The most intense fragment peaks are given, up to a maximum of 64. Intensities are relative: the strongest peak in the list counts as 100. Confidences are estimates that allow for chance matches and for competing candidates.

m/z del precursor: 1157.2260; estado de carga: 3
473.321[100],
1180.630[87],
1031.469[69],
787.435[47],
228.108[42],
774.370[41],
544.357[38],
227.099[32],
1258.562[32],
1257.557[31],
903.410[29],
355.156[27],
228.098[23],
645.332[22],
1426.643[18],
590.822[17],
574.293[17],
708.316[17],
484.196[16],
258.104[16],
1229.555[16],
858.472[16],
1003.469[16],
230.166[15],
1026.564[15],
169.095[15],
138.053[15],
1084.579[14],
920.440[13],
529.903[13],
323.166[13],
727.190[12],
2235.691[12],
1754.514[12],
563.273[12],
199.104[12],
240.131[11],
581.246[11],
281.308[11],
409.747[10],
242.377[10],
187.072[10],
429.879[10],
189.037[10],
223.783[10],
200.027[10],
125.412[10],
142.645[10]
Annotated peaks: 473.321 is y2; 1180.630 is y11; 1031.469 is b8; 787.435 is y6; 774.370 is b6; 544.357 is y3; 227.099 is internal-PE; 1258.562 is b10 iso1; 1257.557 is b10; 903.410 is b7; 355.156 is internal-EQP; 645.332 is b5; 590.822 is y11++; 574.293 is b4; 484.196 is internal-EEQP; 258.104 is internal-EQ; 858.472 is y7; 1003.469 is a8; 230.166 is whole tag; 1026.564 is y9; 169.095 is internal-PA; 323.166 is internal-APGP; 563.273 is internal-PEPAPA; 199.104 is internal-PE-CO; 240.131 is internal-APA
Plausible peptides:
- [TMT6plex]-SEGAAEEQPEPAPAPEQEAAAPGPAAGGEAPK[TMT6plex], probability 0.90
PTMs: a TMT 6/10/11-plex tag on the N-terminus and a TMT 6/10/11-plex tag on K32
Theoretical neutral mass: 3468.7051 Da
Share of listed intensity explained: 70%
Bonds covered: 12 of 31
Protein's organism: Mus musculus
Order not fixed by the main ion series: S1-A4, P9-E10, P11-A21, P22-G23, P24-A25, G27-E29, P31-K32

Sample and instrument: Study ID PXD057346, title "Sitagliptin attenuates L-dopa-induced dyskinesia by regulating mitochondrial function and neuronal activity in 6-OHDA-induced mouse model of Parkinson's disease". The material is from Mus musculus. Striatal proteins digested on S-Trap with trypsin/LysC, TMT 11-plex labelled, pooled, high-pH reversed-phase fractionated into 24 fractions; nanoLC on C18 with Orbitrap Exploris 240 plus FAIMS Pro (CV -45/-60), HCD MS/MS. Conditions of this sample: run type: fraction series; material: striatum; mixed conditions: vehicle + L-dopa and sitagliptin + L-dopa; fraction: fraction 09. Enzyme: trypsin. Acquisition details: instrument Orbitrap Exploris 240, fragmentation HCD.